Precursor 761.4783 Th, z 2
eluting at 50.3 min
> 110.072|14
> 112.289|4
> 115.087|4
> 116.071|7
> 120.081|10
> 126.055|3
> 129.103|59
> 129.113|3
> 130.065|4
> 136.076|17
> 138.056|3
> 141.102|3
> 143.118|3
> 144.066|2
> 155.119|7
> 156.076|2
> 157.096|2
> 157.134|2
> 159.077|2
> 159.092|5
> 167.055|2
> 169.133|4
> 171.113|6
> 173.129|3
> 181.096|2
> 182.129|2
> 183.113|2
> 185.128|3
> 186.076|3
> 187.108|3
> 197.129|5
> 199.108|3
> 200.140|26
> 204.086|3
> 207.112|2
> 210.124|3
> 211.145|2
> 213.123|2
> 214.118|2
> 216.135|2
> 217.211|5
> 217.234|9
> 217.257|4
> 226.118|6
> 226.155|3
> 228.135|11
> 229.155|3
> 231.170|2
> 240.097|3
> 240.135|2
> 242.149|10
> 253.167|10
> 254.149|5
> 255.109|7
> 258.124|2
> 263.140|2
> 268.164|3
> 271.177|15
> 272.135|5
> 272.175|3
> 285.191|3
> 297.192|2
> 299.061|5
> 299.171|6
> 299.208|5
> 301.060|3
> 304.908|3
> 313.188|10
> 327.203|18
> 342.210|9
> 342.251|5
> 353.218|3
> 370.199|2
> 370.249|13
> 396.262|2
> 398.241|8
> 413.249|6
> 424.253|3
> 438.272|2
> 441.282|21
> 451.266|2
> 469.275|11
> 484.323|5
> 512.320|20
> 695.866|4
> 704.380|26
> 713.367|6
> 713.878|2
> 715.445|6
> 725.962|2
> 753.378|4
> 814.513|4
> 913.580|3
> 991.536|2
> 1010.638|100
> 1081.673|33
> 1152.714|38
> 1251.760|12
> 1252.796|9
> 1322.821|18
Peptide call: AKAVAAPVVAARSVLV 99%
PTMs: none | Molecular formula: C69H124N20O18 | Calculated mass: 1520.9402 Da | Precursor mass error: +1.2 ppm | Share of listed intensity explained: 52% | Bond coverage: 10 of 15 | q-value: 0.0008 | Protein: Larval cuticle protein A2B (HERILL_LOCUS6310, A0A7R8YT67) | Protein's organism: Hermetia illucens | Measured neutral mass: 1520.942 Da | Order taken from the database: A10-V14, L15-V16
Peak identities: 129.113 [imm R]; 143.118 [int. AV-28]; 169.133 [int. PV-28]; 171.113 [int. AV]; 182.129 [b2-18]; 183.113 [b2-17]; 187.108 [int. SV]; 197.129 [int. PV]; 200.140 [b2]; 231.170 [y2]; 240.135 [int. AAP]; 242.149 [int. AVA]; 253.167 [b3-18]; 254.149 [b3-17]; 268.164 [int. APV]; 271.177 [b3]; 299.208 [int. KAV]; 313.188 [int. AVAA]; 342.251 [a4]; 353.218 [b4-17]; 370.249 [b4]; 424.253 [b5-17]; 438.272 [int. PVVAA]; 441.282 [b5]; 484.323 [a6]; 512.320 [b6]; 715.445 [y7]; 725.962 [y15^2+]; 814.513 [y8]; 913.580 [y9]; 1010.638 [y10]; 1081.673 [y11]; 1152.714 [y12]; 1251.760 [y13]; 1322.821 [y14]

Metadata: Species: Hermetia illucens. The study looks for antimicrobial peptides that black soldier fly larvae make when challenged with the sulfate-reducing bacterium Desulfovibrio vulgaris. Fifth-instar larvae injected with D. vulgaris were compared with untreated control larvae by peptidomics, and upregulated peptides were screened as antimicrobial candidates. Sample conditions: material: whole larvae; time: fifth-instar larvae, 24 h after challenge; treatment: untreated control; extract: 8 M urea lysate, ultrafiltration filtrate (peptides). No digest: the peptides were measured without adding a protease. The measurements used Q Exactive HF-X as the mass spectrometer and HCD for fragmentation.